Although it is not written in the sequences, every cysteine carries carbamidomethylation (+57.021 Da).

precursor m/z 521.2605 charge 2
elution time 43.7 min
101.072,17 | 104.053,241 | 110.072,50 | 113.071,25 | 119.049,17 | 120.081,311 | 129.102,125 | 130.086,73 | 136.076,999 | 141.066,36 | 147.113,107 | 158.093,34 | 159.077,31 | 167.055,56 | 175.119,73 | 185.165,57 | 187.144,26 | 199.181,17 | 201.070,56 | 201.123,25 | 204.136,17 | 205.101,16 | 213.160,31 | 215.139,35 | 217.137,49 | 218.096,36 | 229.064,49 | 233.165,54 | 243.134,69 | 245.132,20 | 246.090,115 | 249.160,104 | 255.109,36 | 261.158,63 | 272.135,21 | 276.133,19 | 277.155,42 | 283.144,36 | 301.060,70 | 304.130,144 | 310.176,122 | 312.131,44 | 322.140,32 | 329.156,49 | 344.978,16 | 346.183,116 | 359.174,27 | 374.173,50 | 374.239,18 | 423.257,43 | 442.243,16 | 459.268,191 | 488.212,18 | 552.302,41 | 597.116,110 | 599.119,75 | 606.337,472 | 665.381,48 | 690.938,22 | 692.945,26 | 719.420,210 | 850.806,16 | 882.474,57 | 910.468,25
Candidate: MNMIEIYK
Match probability: 0.99
Could also be: none
Modifications: none
Formula: C46H76N10O13S2
Calculated monoisotopic mass: 1040.5035 Da
Matched intensity: 40%
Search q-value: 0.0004
Protein match: Lipoprotein (TPE_1487, S5ZN13)
Protein positions: 244-251
Precursor neutral mass: 1040.506 Da
Order not fixed by the main ion series: none
Assignments: 136.076 Y immonium, 104.053 M immonium, 129.102 y1-18, 310.176 y2, 246.090 b2, 147.113 y1, 130.086 y1-17, 374.173 int MIE, 229.064 b2-17, 665.381 y5, 423.257 y3, 552.302 y4, 218.096 a2, 359.174 int NMI, 910.468 y7

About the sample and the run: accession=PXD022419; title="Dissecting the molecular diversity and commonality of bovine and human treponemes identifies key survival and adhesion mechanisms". Sample conditions: organism: Treponema pedis; material: cell pellet. Protease for the digest: trypsin. Mass spectrometer: Q Exactive.